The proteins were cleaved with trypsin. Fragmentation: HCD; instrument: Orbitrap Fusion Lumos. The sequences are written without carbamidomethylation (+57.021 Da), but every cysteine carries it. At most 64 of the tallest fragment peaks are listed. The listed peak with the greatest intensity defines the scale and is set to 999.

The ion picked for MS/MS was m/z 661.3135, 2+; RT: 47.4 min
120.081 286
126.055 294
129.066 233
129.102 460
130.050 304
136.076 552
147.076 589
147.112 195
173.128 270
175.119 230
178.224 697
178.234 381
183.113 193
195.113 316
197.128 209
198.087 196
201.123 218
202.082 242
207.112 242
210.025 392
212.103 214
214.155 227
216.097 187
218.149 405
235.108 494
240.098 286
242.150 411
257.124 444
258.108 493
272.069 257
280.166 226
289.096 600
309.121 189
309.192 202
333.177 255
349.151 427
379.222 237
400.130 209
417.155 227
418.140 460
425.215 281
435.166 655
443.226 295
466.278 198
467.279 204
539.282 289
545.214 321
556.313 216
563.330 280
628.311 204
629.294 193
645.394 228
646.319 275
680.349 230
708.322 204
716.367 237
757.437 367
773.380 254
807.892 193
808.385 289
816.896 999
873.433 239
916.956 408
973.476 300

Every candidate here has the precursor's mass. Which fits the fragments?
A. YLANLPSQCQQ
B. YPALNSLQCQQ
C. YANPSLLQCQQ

(C)

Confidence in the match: 99%
Peak labels: y1-H2O at 129.066 | y1-NH3 at 130.050 | imm(Y) at 136.076 | y1 at 147.076 | a2 at 207.112 | b2 at 235.108 | y2-H2O at 257.124 | y2-NH3 at 258.108 | b3 at 349.151 | y3-H2O at 417.155 | y3-NH3 at 418.140 | y3 at 435.166 | y4-H2O at 545.214 | b6-H2O at 628.311 | b6-NH3 at 629.294 | b6 at 646.319 | y8 at 973.476